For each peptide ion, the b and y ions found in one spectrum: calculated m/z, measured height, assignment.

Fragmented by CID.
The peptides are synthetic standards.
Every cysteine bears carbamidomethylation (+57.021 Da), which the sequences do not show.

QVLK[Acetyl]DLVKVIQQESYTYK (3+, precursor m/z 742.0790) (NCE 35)
228.134 3 b(2)
310.176 9 y(2)
313.679 1 b(5)++
341.218 18 b(3)
370.221 1 b(6)++
411.224 19 y(3)
459.714 5 y(7)++
483.803 4 b(8)++
511.324 8 b(4)
523.743 34 y(8)++
533.337 13 b(9)++
574.287 22 y(4)
580.285 21 y(9)++
589.879 6 b(10)++
626.351 2 b(5)
629.819 8 y(10)++
653.908 4 b(11)++
661.319 41 y(5)
693.867 44 y(11)++
717.938 7 b(12)++
782.459 3 b(13)++
790.362 35 y(6)
799.943 42 y(13)++
825.975 4 b(14)++
838.503 10 b(7)
857.457 63 y(14)++
907.507 3 b(15)++
918.420 63 y(7)
942.509 41 y(15)++
958.030 5 b(16)++
966.598 1 b(8)
999.051 100 y(16)++
1039.562 8 b(17)++
1046.479 84 y(8)
1048.586 63 y(17)++
1065.667 2 b(9)
1159.563 25 y(9)
1178.751 7 b(10)
1258.631 8 y(10)
1306.809 2 b(11)
1386.726 2 y(11)

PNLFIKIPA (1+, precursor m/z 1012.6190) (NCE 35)
472.255 1 b(4)
585.340 5 b(5)
713.434 10 b(6)
826.519 100 b(7)
923.571 5 b(8)

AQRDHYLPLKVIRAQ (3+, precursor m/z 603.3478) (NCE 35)
244.153 7 y(4)++
304.649 5 b(5)++
356.204 2 b(3)
357.735 5 y(6)++
374.215 6 y(3)
386.180 40 b(6)++
414.277 6 y(7)++
442.722 53 b(7)++
462.803 100 y(8)++
471.231 17 b(4)
487.299 26 y(4)
491.249 26 b(8)++
519.345 14 y(9)++
547.791 15 b(9)++
586.367 69 y(5)
608.290 8 b(5)
611.838 2 b(10)++
661.372 7 b(11)++
669.406 30 y(11)++
714.462 43 y(6)
717.914 6 b(12)++
726.920 5 y(12)++
771.353 29 b(6)
795.965 2 b(13)++
827.546 11 y(7)
831.484 33 b(14)++
884.437 86 b(7)
924.599 59 y(8)
1037.683 3 y(9)
1094.574 5 b(9)

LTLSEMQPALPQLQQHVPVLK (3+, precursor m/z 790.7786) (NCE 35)
260.197 2 y(2)
328.223 1 b(3)
415.255 2 b(4)
456.318 27 y(4)
544.298 10 b(5)
555.386 4 y(5)
595.356 1 y(10)++
643.883 80 y(11)++
675.338 8 b(6)
692.445 6 y(6)
700.425 17 y(12)++
735.943 8 y(13)++
784.470 10 y(14)++
803.397 13 b(7)
820.504 5 y(7)
848.499 43 y(15)++
900.450 2 b(8)
908.475 1 b(16)++
914.019 100 y(16)++
948.562 5 y(8)
958.009 1 b(17)++
971.487 2 b(9)
978.540 38 y(17)++
1022.056 93 y(18)++
1056.070 2 b(19)++
1061.647 2 y(9)
1078.598 56 y(19)++
1084.571 6 b(10)
1112.612 26 b(20)++
1129.122 4 y(20)++
1286.758 10 y(11)
1309.682 2 b(12)
1422.766 2 b(13)

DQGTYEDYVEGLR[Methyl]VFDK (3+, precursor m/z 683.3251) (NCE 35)
244.093 6 b(2)
402.162 1 b(4)
489.274 1 y(8)++
620.340 3 y(10)++
677.854 1 y(11)++
742.375 14 y(12)++
823.907 23 y(13)++
848.499 1 y(7)
874.430 15 y(14)++
893.918 19 b(15)++
902.941 100 y(15)++
951.431 1 b(16)++